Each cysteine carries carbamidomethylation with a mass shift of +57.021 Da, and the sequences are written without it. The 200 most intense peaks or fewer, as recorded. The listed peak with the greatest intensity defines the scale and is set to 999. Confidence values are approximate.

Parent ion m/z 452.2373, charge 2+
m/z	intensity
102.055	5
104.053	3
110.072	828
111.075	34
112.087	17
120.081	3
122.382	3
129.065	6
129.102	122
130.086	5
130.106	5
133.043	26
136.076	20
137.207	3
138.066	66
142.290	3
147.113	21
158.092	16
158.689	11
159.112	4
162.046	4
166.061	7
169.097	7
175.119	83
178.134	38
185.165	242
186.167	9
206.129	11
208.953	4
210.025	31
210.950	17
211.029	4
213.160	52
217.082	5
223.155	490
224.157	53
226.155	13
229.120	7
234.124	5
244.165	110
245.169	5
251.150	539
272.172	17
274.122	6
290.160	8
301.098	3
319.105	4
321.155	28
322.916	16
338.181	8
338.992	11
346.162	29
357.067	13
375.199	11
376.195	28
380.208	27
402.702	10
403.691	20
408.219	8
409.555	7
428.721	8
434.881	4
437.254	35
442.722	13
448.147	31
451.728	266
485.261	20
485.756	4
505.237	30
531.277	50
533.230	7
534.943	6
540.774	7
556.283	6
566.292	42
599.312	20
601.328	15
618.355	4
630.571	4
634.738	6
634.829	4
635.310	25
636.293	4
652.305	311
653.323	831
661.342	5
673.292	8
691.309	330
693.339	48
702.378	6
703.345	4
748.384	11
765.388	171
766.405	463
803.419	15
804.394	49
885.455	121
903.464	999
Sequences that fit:
1. HLSEVYR (prob. 99%)
Modified residues: none; Molecular formula: C40H62N12O12; Explained intensity: 63%; Backbone bonds with an ion: 6 of 6; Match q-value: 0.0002; Taxon: Homo sapiens; Precursor neutral mass: 902.460 Da; Order not fixed by the main ion series: none
Peak assignments: 102.06 = immonium E; 110.07 = immonium H; 111.08 = immonium H isotope; 112.09 = immonium R-NH3; 136.08 = immonium Y; 158.09 = y1-NH3; 175.12 = y1; 217.08 = SE internal; 223.16 = a2; 224.16 = a2 isotope; 229.12 = EV internal; 251.15 = b2; 321.16 = y2-NH3; 338.18 = b3; 375.20 = y6-NH3 2+; 437.25 = y3; 566.29 = b5; 635.31 = y5-H2O; 636.29 = y5-NH3; 653.32 = y5; 766.41 = y6; 903.46 = precursor

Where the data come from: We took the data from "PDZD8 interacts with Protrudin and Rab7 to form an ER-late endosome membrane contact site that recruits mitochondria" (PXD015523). The biological source of the sample is Homo sapiens. Experimental condition: strain: HCT116; material: cells; treatment: DSP crosslinking; extract: immunoprecipitation, on-bead tryptic digest. For digestion, trypsin was used. MS instrument: Q Exactive Plus. Where isotope peaks gave a fragment's charge, it was converted to its singly charged m/z.